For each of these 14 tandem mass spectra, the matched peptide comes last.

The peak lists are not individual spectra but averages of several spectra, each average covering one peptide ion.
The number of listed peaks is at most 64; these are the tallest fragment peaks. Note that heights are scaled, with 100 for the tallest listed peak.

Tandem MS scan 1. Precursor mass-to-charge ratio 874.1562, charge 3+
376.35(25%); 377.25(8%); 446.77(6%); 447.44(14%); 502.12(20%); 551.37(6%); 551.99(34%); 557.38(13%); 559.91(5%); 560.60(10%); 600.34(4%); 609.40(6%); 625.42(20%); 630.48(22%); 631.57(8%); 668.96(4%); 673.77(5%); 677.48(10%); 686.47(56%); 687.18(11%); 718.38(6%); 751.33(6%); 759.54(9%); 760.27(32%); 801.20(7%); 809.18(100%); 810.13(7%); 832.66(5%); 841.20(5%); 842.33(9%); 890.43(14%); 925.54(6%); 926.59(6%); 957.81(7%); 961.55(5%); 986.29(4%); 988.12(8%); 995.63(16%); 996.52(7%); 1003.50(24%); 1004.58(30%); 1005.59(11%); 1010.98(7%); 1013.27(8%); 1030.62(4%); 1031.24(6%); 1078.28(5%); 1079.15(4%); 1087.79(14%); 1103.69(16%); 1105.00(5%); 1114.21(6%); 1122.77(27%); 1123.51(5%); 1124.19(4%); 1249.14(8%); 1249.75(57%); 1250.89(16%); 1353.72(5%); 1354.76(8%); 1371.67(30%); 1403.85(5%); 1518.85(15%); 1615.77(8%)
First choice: (+229.16)-FPGVPYIVFPGNVGDNSALAK(+229.16), probability 99%
Residues whose order the peaks leave open: P2-V4, P5-Y6, P10-G11, G14-D15
Peak identities: y_1 at 376.35, y_2 at 447.44, b_8^2+ at 551.99, y_3 at 560.60, y_10-18^2+ at 600.34, y_10^2+ at 609.40, b_9^2+ at 625.42, b_4 at 630.48, y_12-18^2+ at 677.48, y_12^2+ at 686.47, y_5 at 718.38, b_12^2+ at 759.54, y_13^2+ at 760.27, b_13^2+ at 809.18, y_6 at 832.66, b_6 at 890.43, b_17^2+ at 995.63, b_7 at 1003.50, y_8 at 1004.58, y_8 isotope at 1005.59, b_18^2+ at 1031.24, b_19^2+ at 1087.79, y_9 at 1103.69, y_20^2+ at 1122.77, b_9 at 1249.75, b_9 isotope at 1250.89, y_12-17 at 1354.76, y_12 at 1371.67, b_11 at 1403.85, y_13 at 1518.85

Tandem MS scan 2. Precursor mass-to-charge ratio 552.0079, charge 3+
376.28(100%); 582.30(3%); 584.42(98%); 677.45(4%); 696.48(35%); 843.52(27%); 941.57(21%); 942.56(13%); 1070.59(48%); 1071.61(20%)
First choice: (+229.16)-AIAPLFVEHAK(+229.16), probability 99%
Residues whose order the peaks leave open: A1-P4, L5-V7, H9-A10
Peak identities: y_1 at 376.28, b_4 at 582.30, y_3 at 584.42, b_7 at 941.57, b_7 isotope at 942.56, b_8 at 1070.59, b_8 isotope at 1071.61

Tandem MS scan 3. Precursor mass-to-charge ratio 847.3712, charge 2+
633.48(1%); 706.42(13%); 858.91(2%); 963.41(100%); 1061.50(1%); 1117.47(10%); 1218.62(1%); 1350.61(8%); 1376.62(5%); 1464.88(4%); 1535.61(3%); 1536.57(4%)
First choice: (+229.16)-DAAEDAGEEEESGR, probability 90%
Residues whose order the peaks leave open: D1-D5, A6-E8, E10-R14
Peak identities: y_6 at 706.42, y_9 at 963.41, y_10-17 at 1061.50, b_9 at 1117.47

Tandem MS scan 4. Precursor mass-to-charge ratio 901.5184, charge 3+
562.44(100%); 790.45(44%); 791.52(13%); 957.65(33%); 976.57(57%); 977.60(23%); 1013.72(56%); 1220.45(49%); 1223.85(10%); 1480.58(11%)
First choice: (+229.16)-VK(+229.16)PLAALAM(+15.99)IDEGELDWK(+229.16), probability 90%
Residues whose order the peaks leave open: V1-A8, M9-I10, D11-E12, G13-E14, W17-K18
Peak identities: y_2 at 562.44, y_4 at 790.45, y_4 isotope at 791.52, y_6 at 976.57, y_6 isotope at 977.60, b_15^2+ at 1013.72, y_8 at 1220.45, y_10 at 1480.58

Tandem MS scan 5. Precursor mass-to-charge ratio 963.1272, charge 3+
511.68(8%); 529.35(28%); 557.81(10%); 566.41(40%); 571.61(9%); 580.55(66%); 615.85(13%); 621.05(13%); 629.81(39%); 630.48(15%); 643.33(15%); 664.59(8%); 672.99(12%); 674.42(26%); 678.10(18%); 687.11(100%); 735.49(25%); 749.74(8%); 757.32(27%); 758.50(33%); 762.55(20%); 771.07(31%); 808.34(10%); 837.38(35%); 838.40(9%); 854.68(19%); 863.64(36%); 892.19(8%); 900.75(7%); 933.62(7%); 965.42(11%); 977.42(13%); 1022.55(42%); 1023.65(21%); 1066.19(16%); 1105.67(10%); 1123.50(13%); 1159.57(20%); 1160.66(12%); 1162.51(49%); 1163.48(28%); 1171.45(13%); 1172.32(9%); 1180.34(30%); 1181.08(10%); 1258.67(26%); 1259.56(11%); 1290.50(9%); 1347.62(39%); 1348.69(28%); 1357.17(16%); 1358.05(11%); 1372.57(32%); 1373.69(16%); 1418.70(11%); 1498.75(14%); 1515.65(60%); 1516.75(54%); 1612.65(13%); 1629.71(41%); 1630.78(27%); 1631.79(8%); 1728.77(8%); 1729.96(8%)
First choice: (+229.16)-SQTQYQGHVNPAGQGQGYNNPQER, probability 99%
Residues whose order the peaks leave open: S1-Y5, G17-Y18, P21-E23
Peak identities: b_7^2+ at 511.68, y_4 at 529.35, b_8^2+ at 580.55, b_9^2+ at 629.81, y_5 at 643.33, y_12^2+ or b_4 at 674.42, b_10^2+ at 687.11, b_11^2+ at 735.49, y_6 at 757.32, y_14^2+ at 758.50, b_12^2+ at 771.07, b_5 at 837.38, b_5 isotope at 838.40, b_14^2+ at 863.64, b_15^2+ at 892.19, y_17^2+ at 933.62, b_6 at 965.42, y_8 at 977.42, b_7 at 1022.55, b_7 isotope at 1023.65, b_18^2+ at 1066.19, b_19^2+ at 1123.50, b_8 at 1159.57, b_8 isotope at 1160.66, y_10 at 1162.51, y_10 isotope at 1163.48, b_20^2+ at 1180.34, b_9 at 1258.67, b_9 isotope at 1259.56, y_11 at 1290.50, y_12 at 1347.62, y_12 isotope at 1348.69, b_23^2+ at 1357.17, b_10 at 1372.57, b_10 isotope at 1373.69, y_13 at 1418.70, y_14 at 1515.65, y_14 isotope at 1516.75, y_15-17 at 1612.65, y_15 at 1629.71, y_15 isotope at 1630.78, y_16 at 1728.77, y_16 isotope at 1729.96

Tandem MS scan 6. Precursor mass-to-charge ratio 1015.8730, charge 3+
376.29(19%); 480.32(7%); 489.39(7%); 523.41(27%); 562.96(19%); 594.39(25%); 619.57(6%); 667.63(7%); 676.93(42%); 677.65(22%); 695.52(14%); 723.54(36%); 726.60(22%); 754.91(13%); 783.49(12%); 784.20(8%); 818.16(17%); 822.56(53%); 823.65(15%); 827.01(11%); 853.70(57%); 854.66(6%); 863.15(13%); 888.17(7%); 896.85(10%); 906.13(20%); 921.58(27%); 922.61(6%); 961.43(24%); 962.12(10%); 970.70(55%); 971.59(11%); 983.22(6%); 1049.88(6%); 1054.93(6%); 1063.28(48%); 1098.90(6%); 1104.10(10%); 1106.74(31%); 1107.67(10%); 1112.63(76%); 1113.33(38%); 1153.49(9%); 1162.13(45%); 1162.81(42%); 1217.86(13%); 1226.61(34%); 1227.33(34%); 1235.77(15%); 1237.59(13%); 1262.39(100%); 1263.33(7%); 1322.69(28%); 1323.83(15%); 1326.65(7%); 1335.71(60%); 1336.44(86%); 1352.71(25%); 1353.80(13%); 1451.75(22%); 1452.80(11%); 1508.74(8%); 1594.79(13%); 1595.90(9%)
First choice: (+229.16)-LHGGTPANFLDVGGSASEGQVVEAFK(+229.16), probability 99%
Residues whose order the peaks leave open: L1-H2, G3-T5, P6-N8, G19-Q20, E23-A24
Peak identities: y_1 at 376.29, b_2 at 480.32, b_8^2+ at 489.39, y_2 at 523.41, b_9^2+ at 562.96, y_3 or b_4 at 594.39, b_10^2+ at 619.57, b_11^2+ at 676.93, b_5 at 695.52, y_4 at 723.54, b_12^2+ at 726.60, b_13^2+ at 754.91, b_14^2+ at 783.49, b_15-18^2+ at 818.16, y_5 at 822.56, y_5 isotope at 823.65, b_15^2+ at 827.01, b_16-18^2+ at 853.70, b_17^2+ at 906.13, y_6 at 921.58, y_6 isotope at 922.61, y_17^2+ or b_18-18^2+ at 961.43, b_18^2+ at 970.70, b_20^2+ at 1063.28, y_8 at 1106.74, y_8 isotope at 1107.67, b_21^2+ at 1112.63, b_22^2+ at 1162.13, b_23-18^2+ or y_22-18^2+ at 1217.86, b_23^2+ or y_22^2+ at 1226.61, y_9 at 1235.77, b_10 at 1237.59, b_24^2+ at 1262.39, y_10 at 1322.69, y_10 isotope at 1323.83, b_25-18^2+ at 1326.65, b_25^2+ at 1335.71, b_11 at 1352.71, b_11 isotope at 1353.80, b_12 at 1451.75, b_12 isotope at 1452.80, b_13 at 1508.74, y_14 at 1594.79, y_14 isotope at 1595.90

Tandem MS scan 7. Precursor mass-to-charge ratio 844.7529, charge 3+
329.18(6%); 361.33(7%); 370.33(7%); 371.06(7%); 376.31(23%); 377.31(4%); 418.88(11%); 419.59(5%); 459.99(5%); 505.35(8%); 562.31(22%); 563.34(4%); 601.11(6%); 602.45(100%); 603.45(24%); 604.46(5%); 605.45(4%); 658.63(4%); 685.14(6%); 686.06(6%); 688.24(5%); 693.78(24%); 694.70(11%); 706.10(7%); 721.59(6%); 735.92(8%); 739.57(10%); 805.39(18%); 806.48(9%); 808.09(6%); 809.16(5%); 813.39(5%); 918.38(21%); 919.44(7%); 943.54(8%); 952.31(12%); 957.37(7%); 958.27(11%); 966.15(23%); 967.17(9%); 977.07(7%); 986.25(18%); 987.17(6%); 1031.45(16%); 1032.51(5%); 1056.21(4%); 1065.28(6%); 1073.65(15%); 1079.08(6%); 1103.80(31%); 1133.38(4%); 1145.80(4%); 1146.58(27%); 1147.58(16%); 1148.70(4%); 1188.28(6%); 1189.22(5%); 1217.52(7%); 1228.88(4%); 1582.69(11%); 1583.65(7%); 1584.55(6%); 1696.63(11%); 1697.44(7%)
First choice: (+229.16)-GC(+57.02)DGSVLLDASYDNPHPEK(+229.16), probability 99%
Residues whose order the peaks leave open: G1-D3, G4-V6, S11-D13
Peak identities: y_4^2+ at 370.33, y_1 at 376.31, y_1 isotope at 377.31, y_5^2+ at 418.88, y_2 at 505.35, b_3 at 562.31, b_3 isotope at 563.34, y_3 at 602.45, y_3 isotope at 603.45, y_9^2+ at 658.63, b_5-18 at 688.24, y_10^2+ at 693.78, y_4 at 739.57, b_6 at 805.39, b_6 isotope at 806.48, y_12^2+ at 808.09, b_7 at 918.38, b_7 isotope at 919.44, b_16^2+ at 966.15, y_16-18^2+ at 977.07, y_16^2+ at 986.25, b_8 at 1031.45, b_8 isotope at 1032.51, b_18^2+ at 1079.08, b_9 at 1146.58, b_9 isotope at 1147.58, b_10 at 1217.52, b_13 at 1582.69, b_13 isotope at 1583.65, b_14 at 1696.63, b_14 isotope at 1697.44

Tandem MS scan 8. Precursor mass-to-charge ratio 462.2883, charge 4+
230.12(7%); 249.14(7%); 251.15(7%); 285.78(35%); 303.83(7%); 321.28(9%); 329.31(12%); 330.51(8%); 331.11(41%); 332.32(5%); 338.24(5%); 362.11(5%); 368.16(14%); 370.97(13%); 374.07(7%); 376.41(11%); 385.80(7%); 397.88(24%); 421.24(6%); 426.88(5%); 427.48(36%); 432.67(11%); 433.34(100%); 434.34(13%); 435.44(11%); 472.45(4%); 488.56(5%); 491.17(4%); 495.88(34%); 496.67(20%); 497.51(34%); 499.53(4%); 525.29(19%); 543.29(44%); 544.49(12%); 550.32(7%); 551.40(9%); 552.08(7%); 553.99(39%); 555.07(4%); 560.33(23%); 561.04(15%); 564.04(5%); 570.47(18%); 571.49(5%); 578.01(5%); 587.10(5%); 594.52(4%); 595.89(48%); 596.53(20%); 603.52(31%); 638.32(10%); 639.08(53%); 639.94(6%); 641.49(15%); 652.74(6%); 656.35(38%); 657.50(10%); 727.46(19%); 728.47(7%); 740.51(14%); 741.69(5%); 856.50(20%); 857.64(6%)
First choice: (+229.16)-VLTLAEHLVAHGK(+229.16), probability 99%
Residues whose order the peaks leave open: L2-T3
Peak identities: y_4^2+ at 321.28, b_1 at 329.31, y_7^3+ at 331.11, y_5^2+ at 370.97, y_1 at 376.41, y_9^3+ at 397.88, y_6^2+ at 427.48, y_2 at 433.34, y_2 isotope at 434.34, y_7^2+ at 495.88, b_7^2+ at 497.51, b_3-18 at 525.29, b_3 at 543.29, y_8-18^2+ at 551.40, b_8^2+ at 553.99, y_8^2+ at 560.33, y_3 at 570.47, y_3 isotope at 571.49, y_9^2+ at 595.89, b_9^2+ at 603.52, b_10^2+ at 639.08, y_4 at 641.49, b_4 at 656.35, b_4 isotope at 657.50, b_5 at 727.46, b_5 isotope at 728.47, y_5 at 740.51, y_5 isotope at 741.69, b_6 at 856.50, b_6 isotope at 857.64

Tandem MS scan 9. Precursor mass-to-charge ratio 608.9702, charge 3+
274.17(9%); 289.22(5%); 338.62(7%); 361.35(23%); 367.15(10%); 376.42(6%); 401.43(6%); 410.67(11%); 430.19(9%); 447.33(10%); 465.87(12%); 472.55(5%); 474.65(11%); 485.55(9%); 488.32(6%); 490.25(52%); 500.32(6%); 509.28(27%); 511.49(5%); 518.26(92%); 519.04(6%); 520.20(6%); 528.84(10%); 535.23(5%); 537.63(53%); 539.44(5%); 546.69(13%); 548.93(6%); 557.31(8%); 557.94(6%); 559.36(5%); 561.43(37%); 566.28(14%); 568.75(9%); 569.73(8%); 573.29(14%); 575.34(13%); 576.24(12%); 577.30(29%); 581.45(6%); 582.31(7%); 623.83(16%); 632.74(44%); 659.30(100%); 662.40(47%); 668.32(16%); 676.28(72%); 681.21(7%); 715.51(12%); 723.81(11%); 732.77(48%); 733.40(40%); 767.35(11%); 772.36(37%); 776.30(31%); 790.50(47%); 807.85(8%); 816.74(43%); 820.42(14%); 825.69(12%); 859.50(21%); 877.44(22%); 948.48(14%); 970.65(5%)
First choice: (+229.16)-M(+15.99)EAVGSQSGATAESVR, probability 99%
Residues whose order the peaks leave open: M1-A3, G5-S6, G9-A10, V15-R16
Peak identities: y_2 at 274.17, y_3 at 361.35, y_9-18^2+ at 430.19, b_2-18 at 488.32, y_4 at 490.25, b_8-18^2+ at 509.28, b_8^2+ at 518.26, y_11^2+ or b_9^2+ at 546.69, b_3-18 at 559.36, y_5 at 561.43, y_12-18^2+ at 566.28, b_10-18^2+ at 573.29, y_12^2+ at 575.34, b_3 at 577.30, b_10^2+ at 582.31, b_11-18^2+ at 623.83, b_11^2+ at 632.74, b_12-18^2+ at 659.30, y_6 at 662.40, b_12^2+ at 668.32, b_4 at 676.28, b_13-18^2+ at 723.81, b_13^2+ at 732.77, y_7 or b_5 at 733.40, b_14-18^2+ at 767.35, b_14^2+ at 776.30, y_8 at 790.50, b_6 at 820.42, y_9 at 877.44, b_7 at 948.48

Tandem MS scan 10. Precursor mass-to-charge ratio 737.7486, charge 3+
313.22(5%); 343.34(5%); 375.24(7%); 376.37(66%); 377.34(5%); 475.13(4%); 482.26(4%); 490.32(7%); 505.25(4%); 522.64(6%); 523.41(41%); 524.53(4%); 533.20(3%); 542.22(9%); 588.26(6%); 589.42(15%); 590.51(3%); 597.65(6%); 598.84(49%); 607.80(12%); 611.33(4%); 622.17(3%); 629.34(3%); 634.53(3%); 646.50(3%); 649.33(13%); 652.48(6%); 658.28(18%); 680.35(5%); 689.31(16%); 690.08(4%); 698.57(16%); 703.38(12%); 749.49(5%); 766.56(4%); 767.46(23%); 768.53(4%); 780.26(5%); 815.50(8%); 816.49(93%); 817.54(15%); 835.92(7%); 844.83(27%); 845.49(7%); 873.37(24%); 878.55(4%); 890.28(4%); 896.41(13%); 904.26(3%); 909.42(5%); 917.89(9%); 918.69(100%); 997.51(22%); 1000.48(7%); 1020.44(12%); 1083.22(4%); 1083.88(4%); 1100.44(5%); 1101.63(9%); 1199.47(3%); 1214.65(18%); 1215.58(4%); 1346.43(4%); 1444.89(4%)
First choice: (+229.16)-IFVGGLPSTLTEDEFK(+229.16), probability 99%
Residues whose order the peaks leave open: P7-S8
Peak identities: b_1 at 343.34, y_1 at 376.37, y_1 isotope at 377.34, b_2 at 490.32, y_2-18 at 505.25, y_2 at 523.41, y_2 isotope at 524.53, b_9-18^2+ at 542.22, b_3 at 589.42, b_3 isotope at 590.51, b_10-18^2+ at 598.84, b_10^2+ at 607.80, b_4 at 646.50, b_11-18^2+ at 649.33, y_3 at 652.48, b_11^2+ at 658.28, y_10-18^2+ at 689.31, y_10^2+ at 698.57, b_5 at 703.38, y_4 at 767.46, y_4 isotope at 768.53, b_6 at 816.49, b_6 isotope at 817.54, b_14-18^2+ at 835.92, b_14^2+ at 844.83, y_5 at 896.41, b_15-18^2+ at 909.42, b_15^2+ at 918.69, y_6 at 997.51, b_8 at 1000.48, b_9 at 1101.63, b_10 at 1214.65, b_10 isotope at 1215.58, b_12 at 1444.89

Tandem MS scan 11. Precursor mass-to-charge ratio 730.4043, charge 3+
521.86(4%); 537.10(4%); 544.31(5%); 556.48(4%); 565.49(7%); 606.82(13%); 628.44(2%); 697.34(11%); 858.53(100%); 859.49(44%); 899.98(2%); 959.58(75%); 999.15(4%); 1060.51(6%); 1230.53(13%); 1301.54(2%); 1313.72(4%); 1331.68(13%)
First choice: (+229.16)-QIGM(+15.99)IAGGSGITPM(+15.99)LQVVR, probability 90%
Residues whose order the peaks leave open: Q1-S9, P13-R19
Peak identities: b_9-18^2+ at 521.86, y_9^2+ at 537.10, y_10-18^2+ at 556.48, y_10^2+ at 565.49, b_11-18^2+ at 606.82, y_12-18^2+ at 628.44, y_7 at 858.53, b_16-18^2+ at 899.98, y_8 at 959.58, b_18-18^2+ at 999.15, b_9 at 1060.51, b_11 at 1230.53, b_12 at 1331.68

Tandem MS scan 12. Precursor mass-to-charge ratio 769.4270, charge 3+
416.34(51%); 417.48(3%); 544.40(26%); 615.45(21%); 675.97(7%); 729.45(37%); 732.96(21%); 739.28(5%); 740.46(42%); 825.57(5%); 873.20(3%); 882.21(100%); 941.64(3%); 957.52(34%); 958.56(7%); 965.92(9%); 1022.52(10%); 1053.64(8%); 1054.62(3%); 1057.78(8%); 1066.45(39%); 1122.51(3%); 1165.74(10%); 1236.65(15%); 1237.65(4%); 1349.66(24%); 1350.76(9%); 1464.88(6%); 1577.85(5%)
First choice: (+229.16)-IGPNEPSQLAIDLNAQGLAR, probability 90%
Protein: Fructose-bisphosphate aldolase, cytoplasmic isozyme (P08440)
Position in protein: 149-168
Residues whose order the peaks leave open: I1-E5, P6-L9, G17-A19
Peak identities: y_4 at 416.34, y_4 isotope at 417.48, y_5 at 544.40, y_6 at 615.45, y_7 at 729.45, b_12^2+ at 732.96, b_5 at 740.46, y_8-17 at 825.57, b_15-18^2+ at 873.20, b_15^2+ at 882.21, y_9 at 957.52, y_9 isotope at 958.56, b_17-18^2+ or b_17-17^2+ at 965.92, b_18-18^2+ or b_18-17^2+ at 1022.52, y_10-17 at 1053.64, y_10-17 isotope at 1054.62, b_19-18^2+ at 1057.78, b_19^2+ at 1066.45, b_9 at 1165.74, b_10 at 1236.65, b_10 isotope at 1237.65, b_11 at 1349.66, b_11 isotope at 1350.76, b_12 at 1464.88, b_13 at 1577.85

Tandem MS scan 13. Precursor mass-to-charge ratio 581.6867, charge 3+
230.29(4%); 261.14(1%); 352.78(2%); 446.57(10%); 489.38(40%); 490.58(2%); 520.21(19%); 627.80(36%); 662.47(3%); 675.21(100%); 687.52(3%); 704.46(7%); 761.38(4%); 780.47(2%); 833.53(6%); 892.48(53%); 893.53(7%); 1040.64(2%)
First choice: (+229.16)-YLSSVLFQSIK(+229.16), probability 90%
Protein: Cysteine synthase (P80608)
Position in protein: 305-315
Residues whose order the peaks leave open: Y1-L6, Q8-S9, I10-K11
Peak identities: b_6^2+ at 446.57, y_2 at 489.38, b_7^2+ at 520.21, b_9^2+ at 627.80, b_4-18 at 662.47, y_4-17 at 687.52, y_4 at 704.46, b_5-18 at 761.38, y_5-18 at 833.53, b_6 at 892.48, b_6 isotope at 893.53

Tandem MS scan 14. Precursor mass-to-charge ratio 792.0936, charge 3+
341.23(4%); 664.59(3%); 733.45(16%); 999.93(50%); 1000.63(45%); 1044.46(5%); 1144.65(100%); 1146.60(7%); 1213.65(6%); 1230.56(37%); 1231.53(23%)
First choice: (+229.16)-HVGGDMFASVPAGDAILMK(+229.16), probability 90%
Protein: Caffeic acid 3-O-methyltransferase (COMT, Q06509)
Position in protein: 248-266
Residues whose order the peaks leave open: H1-A8, S9-V10, A12-A15, I16-M18
Peak identities: b_11^2+ at 664.59, y_4 at 733.45, b_18^2+ at 999.93, b_8 at 1044.46, y_9 at 1144.65, b_10 at 1230.56, b_10 isotope at 1231.53

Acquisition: Biological source: Zea mays. MS2 fragmentation method: CID. Fragment m/z values are accurate only to about 0.5.